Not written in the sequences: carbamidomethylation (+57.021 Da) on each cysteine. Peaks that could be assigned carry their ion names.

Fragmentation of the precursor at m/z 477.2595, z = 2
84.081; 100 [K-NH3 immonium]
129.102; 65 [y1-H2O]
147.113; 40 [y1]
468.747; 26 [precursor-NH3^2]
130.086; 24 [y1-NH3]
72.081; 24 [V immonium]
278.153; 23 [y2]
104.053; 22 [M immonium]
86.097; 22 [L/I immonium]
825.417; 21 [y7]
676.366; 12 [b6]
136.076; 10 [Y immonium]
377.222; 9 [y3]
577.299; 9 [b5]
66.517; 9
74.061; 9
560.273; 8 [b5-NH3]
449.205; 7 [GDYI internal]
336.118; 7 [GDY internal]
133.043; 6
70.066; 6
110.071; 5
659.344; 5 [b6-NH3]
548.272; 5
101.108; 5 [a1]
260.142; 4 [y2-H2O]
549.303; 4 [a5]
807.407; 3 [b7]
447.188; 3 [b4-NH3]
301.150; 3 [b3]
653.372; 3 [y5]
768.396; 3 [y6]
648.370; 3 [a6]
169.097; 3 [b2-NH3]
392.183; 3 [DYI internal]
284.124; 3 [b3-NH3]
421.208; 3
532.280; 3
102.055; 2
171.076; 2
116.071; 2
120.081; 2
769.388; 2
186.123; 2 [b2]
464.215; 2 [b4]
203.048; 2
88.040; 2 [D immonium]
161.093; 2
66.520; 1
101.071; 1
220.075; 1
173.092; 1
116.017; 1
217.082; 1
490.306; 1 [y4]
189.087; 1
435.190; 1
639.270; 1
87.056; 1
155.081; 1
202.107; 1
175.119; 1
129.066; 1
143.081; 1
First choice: KGDYIVMK, probability 99%
Modified residues: none | Elemental formula: C43H72N10O12S | Calculated mass: 952.5052 Da | Cleavages seen: 7 of 7 | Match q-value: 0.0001 | Protein's organism: Giardia intestinalis | Measured neutral mass: 952.504 Da | Order not shown by the fragments: none

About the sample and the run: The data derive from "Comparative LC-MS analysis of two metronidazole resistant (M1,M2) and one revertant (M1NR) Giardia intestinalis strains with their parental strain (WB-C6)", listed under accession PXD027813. The sample analysed here came from Giardia lamblia ATCC 50803. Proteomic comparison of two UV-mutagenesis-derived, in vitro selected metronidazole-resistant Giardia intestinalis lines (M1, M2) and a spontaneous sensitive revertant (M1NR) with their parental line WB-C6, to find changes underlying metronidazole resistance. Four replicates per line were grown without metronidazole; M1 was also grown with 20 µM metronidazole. Experimental condition: material: trophozoite cells; medium: TYI-S-33; strain: WB-C6; genotype: parental, metronidazole sensitive. enzyme=trypsin. Instrument: Q Exactive Plus; fragmentation: HCD.